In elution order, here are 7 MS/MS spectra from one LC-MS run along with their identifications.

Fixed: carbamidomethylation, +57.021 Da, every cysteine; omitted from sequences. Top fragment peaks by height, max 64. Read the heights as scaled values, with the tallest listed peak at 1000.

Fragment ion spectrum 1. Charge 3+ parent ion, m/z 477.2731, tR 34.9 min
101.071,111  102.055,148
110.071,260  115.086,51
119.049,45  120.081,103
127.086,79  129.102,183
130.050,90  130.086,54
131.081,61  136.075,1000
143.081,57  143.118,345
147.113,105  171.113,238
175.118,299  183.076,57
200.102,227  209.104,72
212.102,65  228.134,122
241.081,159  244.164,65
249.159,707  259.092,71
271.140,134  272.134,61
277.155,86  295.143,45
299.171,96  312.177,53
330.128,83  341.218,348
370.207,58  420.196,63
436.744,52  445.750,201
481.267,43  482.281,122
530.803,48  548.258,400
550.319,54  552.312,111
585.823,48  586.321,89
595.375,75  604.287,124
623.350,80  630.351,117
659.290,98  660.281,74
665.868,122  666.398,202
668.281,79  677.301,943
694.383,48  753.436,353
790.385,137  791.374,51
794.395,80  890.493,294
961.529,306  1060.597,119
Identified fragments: 175.12 y(1) +R | 312.18 y(2) +H | 482.28 y(4) +GL | 666.40 y(6) +AL | 753.44 y(7) +S | 890.49 y(8) +H | 445.75 y(8)(2+) | 961.53 y(9) +A | 481.27 y(9)(2+) | 1060.60 y(10) +V | 530.80 y(10)(2+) | 630.35 y(12)(2+) +AQ | 665.87 y(13)(2+) +A | 171.11 b(2) +VA | 370.21 b(4) +AQ | 436.74 y(8)-H2O(2+) | 585.82 y(11)-H2O(2+) | 586.32 y(11)-NH3(2+) | 143.12 a(2) | 271.14 internal AAQ | 299.17 internal AQV | 101.07 imm(Q) | 110.07 imm(H)
Hits:
* VAAQVAHSALGLHR - 99%
Modifications: none
Source protein: peptidyl-tRNA hydrolase (MEDL_49357, A0A8S3U458)
Organism: Mytilus edulis

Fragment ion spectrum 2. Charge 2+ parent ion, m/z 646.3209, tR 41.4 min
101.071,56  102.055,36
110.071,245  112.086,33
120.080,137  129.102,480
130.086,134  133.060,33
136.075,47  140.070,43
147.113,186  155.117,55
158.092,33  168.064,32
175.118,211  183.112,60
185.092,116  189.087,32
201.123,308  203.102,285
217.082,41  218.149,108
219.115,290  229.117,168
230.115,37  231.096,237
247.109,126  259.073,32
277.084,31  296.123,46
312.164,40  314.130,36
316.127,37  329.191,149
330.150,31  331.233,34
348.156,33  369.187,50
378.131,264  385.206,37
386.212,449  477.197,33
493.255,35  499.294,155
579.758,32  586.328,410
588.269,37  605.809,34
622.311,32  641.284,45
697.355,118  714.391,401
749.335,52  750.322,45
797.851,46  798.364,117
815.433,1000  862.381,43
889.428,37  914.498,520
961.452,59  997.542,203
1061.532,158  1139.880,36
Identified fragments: 175.12 y(1) +R | 329.19 y(3) +PG | 386.21 y(4) +G | 499.29 y(5) +L | 586.33 y(6) +S | 714.39 y(7) +Q | 815.43 y(8) +T | 914.50 y(9) +V | 1061.53 y(10) +M[Oxidation] | 231.10 b(2) +TE | 378.13 b(3) +M[Oxidation] | 477.20 b(4) +V | 158.09 y(1)-NH3 | 312.16 y(3)-NH3 | 369.19 y(4)-NH3 | 697.36 y(7)-NH3 | 997.54 y(10)-CH4SO | 314.13 b(3)-CH4SO | 203.10 a(2) | 183.11 internal VT-H2O | 201.12 internal VT | 219.12 internal M[Oxidation]V-CO | 247.11 internal M[Oxidation]V | 259.07 internal EM[Oxidation]-H2O | 277.08 internal EM[Oxidation] | 348.16 internal M[Oxidation]VT | 101.07 imm(Q) | 102.06 imm(E) | 112.09 imm(R-NH3)
Hits:
* TEM[Oxidation]VTQSLGPGR - 99%
Modifications: oxidation on M3
Source protein: DNAJB11 (MEDL_48135, A0A8S3TPG5)
Organism: Mytilus edulis

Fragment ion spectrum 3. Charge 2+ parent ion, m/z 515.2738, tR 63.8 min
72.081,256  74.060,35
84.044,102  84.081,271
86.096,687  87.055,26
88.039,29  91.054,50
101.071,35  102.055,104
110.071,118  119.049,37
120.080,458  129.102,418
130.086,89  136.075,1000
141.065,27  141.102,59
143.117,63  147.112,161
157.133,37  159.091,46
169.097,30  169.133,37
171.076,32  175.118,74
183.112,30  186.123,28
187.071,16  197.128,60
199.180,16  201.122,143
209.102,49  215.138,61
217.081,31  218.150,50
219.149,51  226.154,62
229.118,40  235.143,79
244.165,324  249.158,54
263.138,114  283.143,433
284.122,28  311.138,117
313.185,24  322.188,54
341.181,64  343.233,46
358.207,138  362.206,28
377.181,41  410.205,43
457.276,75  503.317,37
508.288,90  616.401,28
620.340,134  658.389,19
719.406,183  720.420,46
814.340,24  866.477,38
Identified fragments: 147.11 y(1) +K | 244.17 y(2) +P | 358.21 y(3) +N | 457.28 y(4) +V | 620.34 y(5) +Y | 719.41 y(6) +V | 866.48 y(7) +F | 311.14 b(2) +YF | 410.21 b(3) +V | 129.10 y(1)-H2O | 130.09 y(1)-NH3 | 226.15 y(2)-H2O | 341.18 y(3)-NH3 | 283.14 a(2) | 235.14 internal VY-CO | 263.14 internal VY | 362.21 internal VYV | 377.18 internal YVN | 72.08 imm(V) | 84.08 imm(K-NH3) | 87.06 imm(N) | 120.08 imm(F) | 136.08 imm(Y)
Hits:
* YFVYVNPK - 99%
Modifications: none
Source protein: Kinesin-like KIF1-type domain-containing protein (MEDL_16480, A0A8S3R3X3)
Organism: Mytilus edulis

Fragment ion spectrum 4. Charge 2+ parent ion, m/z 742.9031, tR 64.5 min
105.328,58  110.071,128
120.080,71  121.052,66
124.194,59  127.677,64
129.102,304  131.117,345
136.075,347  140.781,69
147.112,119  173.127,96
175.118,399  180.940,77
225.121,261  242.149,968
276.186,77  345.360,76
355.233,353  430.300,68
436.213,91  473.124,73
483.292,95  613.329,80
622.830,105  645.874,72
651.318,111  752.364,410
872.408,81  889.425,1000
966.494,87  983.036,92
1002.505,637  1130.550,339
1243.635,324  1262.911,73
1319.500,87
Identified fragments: 175.12 y(1) +R | 651.32 y(5) | 752.36 y(6) +T | 889.43 y(7) +H | 1002.51 y(8) +I | 1243.64 y(10) +LQ | 242.15 b(2) +LQ | 355.23 b(3) +L | 483.29 b(4) +Q | 436.21 y(7)-H2O(2+) | 613.33 y(10)-H2O(2+) | 225.12 b(2)-NH3 | 110.07 imm(H) | 120.08 imm(F)
Hits:
* LQLQIHTFNQSR - 99%
Modifications: none
Source protein: UTP--glucose-1-phosphate uridylyltransferase (MEDL_63916, A0A8S3VF90)
Organism: Mytilus edulis

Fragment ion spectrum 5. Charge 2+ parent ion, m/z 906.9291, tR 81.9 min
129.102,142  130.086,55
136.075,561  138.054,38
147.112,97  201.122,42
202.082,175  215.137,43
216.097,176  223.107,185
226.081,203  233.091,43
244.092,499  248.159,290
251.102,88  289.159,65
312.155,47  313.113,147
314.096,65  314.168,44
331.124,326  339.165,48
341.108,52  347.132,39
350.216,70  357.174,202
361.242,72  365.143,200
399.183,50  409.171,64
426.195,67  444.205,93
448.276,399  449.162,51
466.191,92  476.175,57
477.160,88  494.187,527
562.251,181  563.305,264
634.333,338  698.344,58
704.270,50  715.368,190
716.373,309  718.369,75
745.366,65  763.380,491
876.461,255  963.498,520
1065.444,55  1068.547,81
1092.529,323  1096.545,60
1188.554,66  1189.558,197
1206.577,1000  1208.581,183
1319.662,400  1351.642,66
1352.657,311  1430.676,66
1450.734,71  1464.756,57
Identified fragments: 147.11 y(1) +K | 248.16 y(2) +T | 361.24 y(3) +L | 448.28 y(4) +S | 563.31 y(5) +D | 634.33 y(6) +A | 763.38 y(7) +E | 876.46 y(8) +L | 963.50 y(9) +S | 1092.53 y(10) +E | 1206.58 y(11) +N | 1319.66 y(12) +I | 251.10 b(2) +YS | 365.14 b(3) +N | 494.19 b(4) +E | 129.10 y(1)-H2O | 130.09 y(1)-NH3 | 745.37 y(7)-H2O | 1188.55 y(11)-H2O | 1189.56 y(11)-NH3 | 1430.68 y(13)-H2O | 233.09 b(2)-H2O | 347.13 b(3)-H2O | 476.18 b(4)-H2O | 477.16 b(4)-NH3 | 223.11 a(2) | 466.19 a(4) | 201.12 internal SL | 202.08 internal SN | 215.14 internal LT | 216.10 internal NE-CO | 226.08 internal NE-H2O | 244.09 internal NE | 313.11 internal SNE-H2O | 314.17 internal LEA | 331.12 internal SNE | 339.17 internal NEI-H2O | 357.17 internal NEI | 444.21 internal SNEI | 136.08 imm(Y)
Hits:
* YSNEINESLEADSLTK - 99%
Modifications: none
Source protein: PLXNA (MEDL_5038, A0A8S3Q238)
Organism: Mytilus edulis

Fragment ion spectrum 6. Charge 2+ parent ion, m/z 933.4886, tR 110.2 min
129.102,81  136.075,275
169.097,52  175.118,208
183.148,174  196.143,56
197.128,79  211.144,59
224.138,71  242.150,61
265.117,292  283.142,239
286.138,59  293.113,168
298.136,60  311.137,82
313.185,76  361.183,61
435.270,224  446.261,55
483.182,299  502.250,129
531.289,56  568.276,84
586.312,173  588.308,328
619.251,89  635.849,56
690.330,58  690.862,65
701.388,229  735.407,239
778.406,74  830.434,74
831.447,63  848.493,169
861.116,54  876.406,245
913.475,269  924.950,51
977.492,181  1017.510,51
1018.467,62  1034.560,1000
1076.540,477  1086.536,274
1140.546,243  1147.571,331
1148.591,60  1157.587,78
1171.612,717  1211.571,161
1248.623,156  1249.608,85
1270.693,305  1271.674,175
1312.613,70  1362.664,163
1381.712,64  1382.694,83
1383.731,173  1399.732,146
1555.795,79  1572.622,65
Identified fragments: 175.12 y(1) +R | 435.27 y(3) +LF | 735.41 y(6) +GKD | 848.49 y(7) +L | 1034.56 y(9) +GE | 1171.61 y(10) +H | 586.31 y(10)(2+) | 1270.69 y(11) +V | 635.85 y(11)(2+) | 1555.80 y(14) +GDI | 778.41 y(14)(2+) | 311.14 b(2) +YF | 483.18 b(4) +GD | 1018.47 b(9) | 283.14 a(2) | 924.95 p-NH3(2+) | 286.14 internal GDI | 136.08 imm(Y)
Hits:
* YFGDIVHGELGKDLFR - 90%
Modifications: none

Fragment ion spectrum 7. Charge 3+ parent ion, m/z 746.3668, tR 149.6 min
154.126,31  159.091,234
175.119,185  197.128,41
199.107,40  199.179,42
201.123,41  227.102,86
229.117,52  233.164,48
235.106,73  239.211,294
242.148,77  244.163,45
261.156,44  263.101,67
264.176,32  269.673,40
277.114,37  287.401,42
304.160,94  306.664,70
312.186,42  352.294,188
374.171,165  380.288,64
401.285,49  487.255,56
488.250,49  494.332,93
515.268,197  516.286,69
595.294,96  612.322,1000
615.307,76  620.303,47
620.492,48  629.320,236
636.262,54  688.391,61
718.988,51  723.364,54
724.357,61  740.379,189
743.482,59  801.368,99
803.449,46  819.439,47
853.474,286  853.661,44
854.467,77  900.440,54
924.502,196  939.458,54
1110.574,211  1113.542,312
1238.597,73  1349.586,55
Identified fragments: 175.12 y(1) +R | 515.27 y(4) +PGW | 612.32 y(5) +P | 306.66 y(5)(2+) | 740.38 y(6) +Q | 853.47 y(7) +L | 924.50 y(8) +A | 1110.57 y(9) +W | 263.10 b(2) +FD | 595.29 y(5)-NH3 | 723.36 y(6)-NH3 | 235.11 a(2) | 199.11 internal PE-CO | 227.10 internal PE | 233.16 internal FL-CO | 242.15 internal LQ | 261.16 internal FL | 277.11 internal EF | 374.17 internal PEF | 487.26 internal PEFL | 615.31 internal PEFLQ | 159.09 imm(W)
Hits:
* FDYSPEFLQWALQPPGWR - 90%
Modifications: none
Source protein: Glycylpeptide N-tetradecanoyltransferase (MEDL_43, A0A8S3PP09)
Organism: Mytilus edulis

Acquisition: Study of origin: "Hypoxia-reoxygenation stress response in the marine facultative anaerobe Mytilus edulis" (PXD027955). Organism: Mytilus edulis. Sample conditions: material: digestive gland mitochondria; extract: phosphoprotein enrichment; treatment: normoxic control. Digested with trypsin. Spectrometer: Q Exactive.